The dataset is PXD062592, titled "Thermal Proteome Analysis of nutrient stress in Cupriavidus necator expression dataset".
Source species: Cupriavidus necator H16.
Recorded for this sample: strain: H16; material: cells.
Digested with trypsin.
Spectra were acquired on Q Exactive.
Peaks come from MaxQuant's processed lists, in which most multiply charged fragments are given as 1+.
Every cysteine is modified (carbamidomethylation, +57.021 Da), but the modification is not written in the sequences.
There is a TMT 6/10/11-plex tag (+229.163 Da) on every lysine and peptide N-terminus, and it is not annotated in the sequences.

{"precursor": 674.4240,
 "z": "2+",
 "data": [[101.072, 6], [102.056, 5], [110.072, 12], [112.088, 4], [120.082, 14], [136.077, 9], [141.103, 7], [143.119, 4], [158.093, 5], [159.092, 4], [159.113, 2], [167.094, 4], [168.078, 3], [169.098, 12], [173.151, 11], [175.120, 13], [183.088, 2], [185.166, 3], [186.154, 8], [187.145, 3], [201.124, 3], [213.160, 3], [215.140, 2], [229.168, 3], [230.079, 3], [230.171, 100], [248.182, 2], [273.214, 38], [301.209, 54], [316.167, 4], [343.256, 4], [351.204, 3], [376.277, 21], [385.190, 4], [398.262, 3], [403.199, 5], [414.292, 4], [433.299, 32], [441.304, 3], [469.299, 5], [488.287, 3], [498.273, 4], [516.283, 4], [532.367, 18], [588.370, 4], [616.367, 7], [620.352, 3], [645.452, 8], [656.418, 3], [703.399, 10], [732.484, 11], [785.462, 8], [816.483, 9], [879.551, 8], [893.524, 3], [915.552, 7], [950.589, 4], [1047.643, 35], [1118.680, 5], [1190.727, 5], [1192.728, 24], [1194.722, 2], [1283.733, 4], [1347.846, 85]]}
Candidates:
  APAFSLVGK: 99%
Formula: C58[13C]8H108N12[15N]2O15; Calculated mass: 1346.8328 Da; Error: +0.5 ppm; Bond coverage: 8 of 8; Protein's organism: Cupriavidus necator; Observed mass: 1346.833 Da
Fragment ions:
230.171: intact tag
1347.846: precursor
301.209: b1
273.214: a1
1047.643: y8
433.299: y2
376.277: y1
532.367: y3
120.082: F immonium
169.098: int PA
732.484: y5
703.399: b5
816.483: b6
879.551: y6
645.452: y4
616.367: b4
141.103: int PA-CO
915.552: b7
469.299: b3
403.199: int PAFS
316.167: int PAF
516.283: int PAFSL
588.370: a4
950.589: y7
441.304: a3
213.160: int LV
398.262: b2
185.166: int LV-CO
201.124: int SL